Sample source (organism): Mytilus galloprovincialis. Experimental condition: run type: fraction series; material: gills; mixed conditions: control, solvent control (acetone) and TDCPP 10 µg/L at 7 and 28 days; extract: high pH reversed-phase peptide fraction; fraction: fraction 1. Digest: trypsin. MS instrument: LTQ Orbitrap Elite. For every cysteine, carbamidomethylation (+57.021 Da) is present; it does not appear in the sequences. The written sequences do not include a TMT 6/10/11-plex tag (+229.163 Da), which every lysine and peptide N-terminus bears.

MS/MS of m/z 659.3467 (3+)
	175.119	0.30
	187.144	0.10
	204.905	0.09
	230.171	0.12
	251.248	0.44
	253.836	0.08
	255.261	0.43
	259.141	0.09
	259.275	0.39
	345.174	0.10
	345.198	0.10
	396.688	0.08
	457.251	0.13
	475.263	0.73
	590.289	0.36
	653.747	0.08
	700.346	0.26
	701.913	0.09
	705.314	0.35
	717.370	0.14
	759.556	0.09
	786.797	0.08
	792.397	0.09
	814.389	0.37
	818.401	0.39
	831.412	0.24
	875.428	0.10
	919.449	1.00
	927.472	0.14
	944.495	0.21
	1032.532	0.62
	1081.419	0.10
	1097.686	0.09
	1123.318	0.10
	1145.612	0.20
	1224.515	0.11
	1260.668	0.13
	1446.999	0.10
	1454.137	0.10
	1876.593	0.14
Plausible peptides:
#1 DRTDNILTLDDQATR, probability 99%
PTMs: only the fixed ones
Explained intensity: 65%
Residues whose order the peaks leave open: R2-D4, Q12-T14
Matched peaks: y1 (175.119), tag ion (230.171), y2-NH3 (259.141), b1 (345.198), y4-H2O (457.251), y4 (475.263), y5 (590.289), b4-NH3 (700.346), y6 (705.314), b4 (717.370), b5-NH3 (814.389), y7 (818.401), b5 (831.412), y8 (919.449), b6-NH3 (927.472), b6 (944.495), y9 (1032.532), y10 (1145.612)